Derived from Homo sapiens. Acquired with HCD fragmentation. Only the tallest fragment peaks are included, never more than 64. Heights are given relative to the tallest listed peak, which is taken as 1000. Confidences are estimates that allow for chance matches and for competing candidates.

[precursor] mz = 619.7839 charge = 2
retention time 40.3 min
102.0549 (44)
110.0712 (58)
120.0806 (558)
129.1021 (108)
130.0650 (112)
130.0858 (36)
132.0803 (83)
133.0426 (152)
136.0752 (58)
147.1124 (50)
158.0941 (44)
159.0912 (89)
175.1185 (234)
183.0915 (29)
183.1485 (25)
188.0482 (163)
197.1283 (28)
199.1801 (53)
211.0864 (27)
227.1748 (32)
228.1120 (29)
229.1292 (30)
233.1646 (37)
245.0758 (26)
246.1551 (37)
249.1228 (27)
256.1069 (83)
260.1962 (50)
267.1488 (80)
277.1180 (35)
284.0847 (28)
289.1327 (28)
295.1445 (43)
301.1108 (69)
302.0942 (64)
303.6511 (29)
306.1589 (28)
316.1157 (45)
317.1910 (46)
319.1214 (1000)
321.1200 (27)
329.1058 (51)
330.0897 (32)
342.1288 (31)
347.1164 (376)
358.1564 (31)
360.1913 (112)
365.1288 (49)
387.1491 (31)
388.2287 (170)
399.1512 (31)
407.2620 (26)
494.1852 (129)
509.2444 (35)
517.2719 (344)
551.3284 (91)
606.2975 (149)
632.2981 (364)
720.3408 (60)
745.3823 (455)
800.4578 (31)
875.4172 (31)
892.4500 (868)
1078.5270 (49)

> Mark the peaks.
y1 +R (175.1185), y2 +A (246.1551), y3 +A (317.1910), y4 +A (388.2287), y5 +E (517.2719), y6 +D (632.2981), y7 +L (745.3823), y8 +F (892.4500), y9 +W (1078.5270), b2 +C[Carbamidomethyl]W (347.1164), b3 +F (494.1852), y1-17 (158.0941), y2-17 (229.1292), y8-17 (875.4172), b2-18 (329.1058), a1 (133.0426), a2 (319.1214), int DE (245.0758), int DEA (316.1157), int DEAA (387.1491), immonium E (102.0549), immonium F (120.0806), immonium W (159.0912)

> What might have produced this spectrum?
C[Carbamidomethyl]WFLDEAAAR
How sure: confident

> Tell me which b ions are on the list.
b2 and b3.

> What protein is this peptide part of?
6-phosphogluconolactonase (PGLS, O95336), residues 237 to 246.

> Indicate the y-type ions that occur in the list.
y1, y2, y3, y4, y5, y6, y7, y8 and y9.

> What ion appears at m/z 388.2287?
m/z 388.2287 corresponds to y4, i.e. the last 4 residues (AAAR), charge 1+.